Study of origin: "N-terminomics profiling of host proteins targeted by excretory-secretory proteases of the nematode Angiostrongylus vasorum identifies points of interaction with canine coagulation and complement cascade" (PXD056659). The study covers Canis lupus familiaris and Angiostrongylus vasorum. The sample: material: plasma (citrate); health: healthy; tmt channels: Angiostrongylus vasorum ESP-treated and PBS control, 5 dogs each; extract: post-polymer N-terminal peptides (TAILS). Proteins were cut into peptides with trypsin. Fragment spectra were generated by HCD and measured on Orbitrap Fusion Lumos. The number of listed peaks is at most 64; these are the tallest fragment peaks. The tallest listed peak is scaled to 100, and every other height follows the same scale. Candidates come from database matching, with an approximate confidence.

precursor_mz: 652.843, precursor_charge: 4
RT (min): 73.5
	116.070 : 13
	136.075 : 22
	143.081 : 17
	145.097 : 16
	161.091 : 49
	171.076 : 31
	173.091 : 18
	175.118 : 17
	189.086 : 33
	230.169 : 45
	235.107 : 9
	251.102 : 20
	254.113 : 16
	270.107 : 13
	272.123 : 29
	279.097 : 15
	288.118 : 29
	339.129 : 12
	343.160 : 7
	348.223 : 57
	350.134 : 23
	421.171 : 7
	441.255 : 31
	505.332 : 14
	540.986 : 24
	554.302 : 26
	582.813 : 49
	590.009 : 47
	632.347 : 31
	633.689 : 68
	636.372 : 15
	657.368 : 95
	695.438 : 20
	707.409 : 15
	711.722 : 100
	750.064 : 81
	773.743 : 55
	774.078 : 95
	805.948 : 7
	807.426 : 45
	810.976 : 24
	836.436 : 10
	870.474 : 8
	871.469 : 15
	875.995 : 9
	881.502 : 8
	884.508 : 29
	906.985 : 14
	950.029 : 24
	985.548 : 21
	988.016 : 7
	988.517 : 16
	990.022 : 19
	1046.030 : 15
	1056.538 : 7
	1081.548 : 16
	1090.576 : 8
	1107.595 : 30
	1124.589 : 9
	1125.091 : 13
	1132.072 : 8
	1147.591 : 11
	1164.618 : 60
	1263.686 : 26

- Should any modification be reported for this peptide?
  Yes. To report: a TMT 6/10/11-plex tag on K10 and a TMT 6/10/11-plex tag on K17.

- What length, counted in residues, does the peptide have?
  The peptide is 19 residues long.

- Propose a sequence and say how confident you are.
  TSTADYAMFK[TMT6plex]VGPEADK[TMT6plex]YR
Reliability: almost certain, 99%

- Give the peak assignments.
  711.722 = y14^3, 774.078 = y16^3 M+1, 657.368 = y13^3, 750.064 = y15^3, 633.689 = y12^3, 1164.618 = y8, 348.223 = y3^2, 773.743 = y16^3, 582.813 = y8^2, 161.091 = a2, 590.009 = y11^3, 807.426 = y17^3, 230.169 = whole tag, 189.086 = b2, 171.076 = b2-H2O, 632.347 = y9^2, 441.255 = y5^2, 1107.595 = y7, 288.118 = internal-TAD, 272.123 = b3-H2O, 884.508 = y11^2, 1263.686 = y9, 554.302 = y7^2, 810.976 = y10^2, 950.029 = y12^2, 540.986 = y10^3, 350.134 = internal-ADY, 136.075 = imm(Y), 985.548 = y13^2, 695.438 = y3, 251.102 = internal-DY-CO, 173.091 = internal-TA, 175.118 = y1, 145.097 = internal-TA-CO, 279.097 = internal-DY, 636.372 = internal-MFK[TMT6plex], 707.409 = internal-AMFK[TMT6plex], 505.332 = internal-FK[TMT6plex], 1125.091 = y15^2 M+1, 270.107 = internal-TAD-H2O, 1147.591 = y8-NH3, 836.436 = y18^3, 235.107 = internal-YA, 875.995 = y11-NH3^2, 1124.589 = y15^2, 881.502 = y5, 1090.576 = y7-NH3, 421.171 = internal-ADYA, 343.160 = b4-H2O